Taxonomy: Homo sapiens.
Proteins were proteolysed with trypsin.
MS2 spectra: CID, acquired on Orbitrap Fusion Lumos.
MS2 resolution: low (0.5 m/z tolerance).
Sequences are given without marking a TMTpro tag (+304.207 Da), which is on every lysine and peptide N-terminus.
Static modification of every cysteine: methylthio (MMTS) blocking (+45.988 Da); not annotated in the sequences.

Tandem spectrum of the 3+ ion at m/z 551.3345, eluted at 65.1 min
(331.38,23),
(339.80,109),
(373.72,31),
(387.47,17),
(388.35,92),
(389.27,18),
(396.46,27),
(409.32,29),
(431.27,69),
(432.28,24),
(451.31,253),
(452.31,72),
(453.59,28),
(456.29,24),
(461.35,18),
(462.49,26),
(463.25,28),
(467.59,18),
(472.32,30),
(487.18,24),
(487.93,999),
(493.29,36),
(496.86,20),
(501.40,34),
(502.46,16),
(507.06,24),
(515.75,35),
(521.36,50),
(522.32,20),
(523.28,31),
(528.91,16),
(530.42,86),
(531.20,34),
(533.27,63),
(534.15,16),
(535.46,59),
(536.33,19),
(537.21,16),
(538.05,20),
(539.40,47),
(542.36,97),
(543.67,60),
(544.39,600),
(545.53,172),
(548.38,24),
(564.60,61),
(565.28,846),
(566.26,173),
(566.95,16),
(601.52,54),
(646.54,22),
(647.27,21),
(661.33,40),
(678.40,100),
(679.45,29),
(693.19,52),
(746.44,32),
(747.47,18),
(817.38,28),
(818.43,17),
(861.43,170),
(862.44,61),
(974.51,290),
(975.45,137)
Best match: INDVDLINK
ID confidence: near certain, 99%
Modified residues: only the fixed ones | Formula: C61[13C]14H128N14[15N]4O22 | Monoisotopic mass: 1650.9802 Da | Mass error: +0.9 ppm | Explained intensity: 70% | Cleavages seen: 6 of 8 | Source protein: Disks large homolog 5 (DLG5, Q8TDM6) | Residues: 678-686
Peak identities:
m/z 451.31: y1
m/z 565.28: y2
m/z 678.40: y3
m/z 339.80: y3++
m/z 647.27: b3
m/z 746.44: b4
m/z 373.72: b4++
m/z 861.43: b5
m/z 431.27: b5++
m/z 974.51: b6
m/z 487.93: b6++
m/z 544.39: b7++
m/z 452.31: y1 M+1
m/z 566.26: y2 M+1
m/z 679.45: y3 M+1
m/z 747.47: b4 M+1
m/z 862.44: b5 M+1
m/z 975.45: b6 M+1